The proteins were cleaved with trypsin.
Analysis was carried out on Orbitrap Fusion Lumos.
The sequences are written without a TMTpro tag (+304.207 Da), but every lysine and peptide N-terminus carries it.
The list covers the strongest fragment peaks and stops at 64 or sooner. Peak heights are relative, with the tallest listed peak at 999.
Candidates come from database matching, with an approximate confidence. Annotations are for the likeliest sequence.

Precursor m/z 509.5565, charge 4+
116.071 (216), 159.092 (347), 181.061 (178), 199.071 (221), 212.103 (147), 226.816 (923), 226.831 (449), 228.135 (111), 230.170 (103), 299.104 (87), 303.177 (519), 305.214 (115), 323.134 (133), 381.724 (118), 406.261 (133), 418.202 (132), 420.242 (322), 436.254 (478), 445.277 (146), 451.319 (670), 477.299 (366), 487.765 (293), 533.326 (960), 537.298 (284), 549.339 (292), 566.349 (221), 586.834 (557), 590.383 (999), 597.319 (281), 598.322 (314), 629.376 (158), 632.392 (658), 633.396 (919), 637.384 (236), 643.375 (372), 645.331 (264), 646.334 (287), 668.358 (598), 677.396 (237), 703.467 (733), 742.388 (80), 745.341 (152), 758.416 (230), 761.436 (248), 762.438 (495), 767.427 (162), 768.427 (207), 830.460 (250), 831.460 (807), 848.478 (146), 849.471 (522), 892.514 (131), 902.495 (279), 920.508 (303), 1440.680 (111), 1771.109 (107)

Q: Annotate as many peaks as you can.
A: 451.319 y1, 566.349 y2, 637.384 y3, 762.438 b4, 381.724 b4++, 487.765 b6++, 537.298 b7++, 586.834 b8++, 643.375 b9++, 305.214 cleaved tag

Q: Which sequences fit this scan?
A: VSRDPDVVLLADK (0.99)

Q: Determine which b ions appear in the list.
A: b4, b6, b7, b8 and b9.

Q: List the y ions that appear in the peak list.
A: y1, y2 and y3.

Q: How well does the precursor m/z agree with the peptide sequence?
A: m/z calculated: 509.5565. Resulting error: -0.1 ppm.